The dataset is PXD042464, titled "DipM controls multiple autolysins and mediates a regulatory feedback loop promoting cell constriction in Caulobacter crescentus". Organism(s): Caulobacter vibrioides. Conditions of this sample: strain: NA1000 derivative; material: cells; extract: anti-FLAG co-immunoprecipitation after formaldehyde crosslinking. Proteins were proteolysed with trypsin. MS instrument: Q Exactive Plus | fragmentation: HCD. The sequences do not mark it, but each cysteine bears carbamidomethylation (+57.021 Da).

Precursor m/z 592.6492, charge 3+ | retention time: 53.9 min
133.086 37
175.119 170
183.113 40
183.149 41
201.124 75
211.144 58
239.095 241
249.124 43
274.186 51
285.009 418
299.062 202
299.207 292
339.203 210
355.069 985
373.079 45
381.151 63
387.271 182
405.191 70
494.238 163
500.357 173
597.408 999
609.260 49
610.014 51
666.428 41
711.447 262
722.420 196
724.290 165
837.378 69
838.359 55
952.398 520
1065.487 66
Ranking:
#1 GGEHLDDLDLNPLLVR (prob. 0.99)
Modifications: none; Elemental formula: C77H126N22O26; Precursor mass error: +2.5 ppm; Explained intensity: 55%; Backbone bonds with an ion: 12 of 15; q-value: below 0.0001; Protein match: Glutamate synthase [NADPH] large chain (gltB, A0A0H3CDU5); Residues: 1203-1218; Order not fixed by the main ion series: G1-H4
Labelled peaks:
133.086 37 ?
175.119 170 y1
183.113 40 ?
183.149 41 int PL-CO
201.124 75 ?
211.144 58 int PL
239.095 241 ?
249.124 43 ?
274.186 51 y2
285.009 418 ?
299.062 202 ?
299.207 292 y5(2+)
339.203 210 ?
355.069 985 ?
373.079 45 ?
381.151 63 b4
387.271 182 y3
405.191 70 ?
494.238 163 b5
500.357 173 y4
597.408 999 y5
609.260 49 b6
610.014 51 ?
666.428 41 ?
711.447 262 y6
722.420 196 ?
724.290 165 b7
837.378 69 b8
838.359 55 ?
952.398 520 b9
1065.487 66 b10